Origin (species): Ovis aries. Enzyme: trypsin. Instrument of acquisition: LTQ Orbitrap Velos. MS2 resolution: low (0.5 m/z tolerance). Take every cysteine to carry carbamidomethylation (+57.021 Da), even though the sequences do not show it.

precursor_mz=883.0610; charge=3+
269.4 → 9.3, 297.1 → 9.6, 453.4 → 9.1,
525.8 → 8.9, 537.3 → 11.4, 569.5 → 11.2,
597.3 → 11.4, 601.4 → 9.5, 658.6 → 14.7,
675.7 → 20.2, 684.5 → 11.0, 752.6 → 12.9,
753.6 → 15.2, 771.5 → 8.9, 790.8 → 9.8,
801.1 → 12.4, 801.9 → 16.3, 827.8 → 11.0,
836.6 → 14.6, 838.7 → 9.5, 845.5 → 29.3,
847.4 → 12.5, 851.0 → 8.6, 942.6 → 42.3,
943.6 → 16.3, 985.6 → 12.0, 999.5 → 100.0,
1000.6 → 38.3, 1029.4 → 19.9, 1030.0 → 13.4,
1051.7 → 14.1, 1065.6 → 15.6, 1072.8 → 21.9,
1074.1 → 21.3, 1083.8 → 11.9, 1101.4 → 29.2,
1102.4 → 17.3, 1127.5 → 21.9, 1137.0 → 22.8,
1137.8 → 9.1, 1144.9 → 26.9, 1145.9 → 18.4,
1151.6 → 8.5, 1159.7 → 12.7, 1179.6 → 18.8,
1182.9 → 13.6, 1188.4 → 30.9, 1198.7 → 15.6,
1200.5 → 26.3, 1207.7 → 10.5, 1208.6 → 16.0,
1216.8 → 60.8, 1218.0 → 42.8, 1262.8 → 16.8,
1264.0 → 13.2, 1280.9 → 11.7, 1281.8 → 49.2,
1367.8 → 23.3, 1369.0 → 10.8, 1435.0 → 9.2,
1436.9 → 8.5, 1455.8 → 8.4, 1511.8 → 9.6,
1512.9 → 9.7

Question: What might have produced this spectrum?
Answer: NTGSSGSSSFRPDSSGHGGNIRPSSPD, very strong, 99%

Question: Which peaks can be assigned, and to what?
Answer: 658.6 = y6; 684.5 = y14²⁺ or b14²⁺; 753.6 = y7-H2O; 771.5 = y7; 790.8 = y16²⁺; 942.6 = y9; 943.6 = y9 isotope; 985.6 = y19²⁺; 999.5 = y10; 1000.6 = y10 isotope; 1029.4 = y20²⁺; 1072.8 = y21²⁺; 1101.4 = y22²⁺; 1144.9 = y23²⁺; 1188.4 = y24²⁺; 1216.8 = y25²⁺; 1280.9 = y13 or b13; 1367.8 = y14 or b14; 1511.8 = b16; 1512.9 = b16 isotope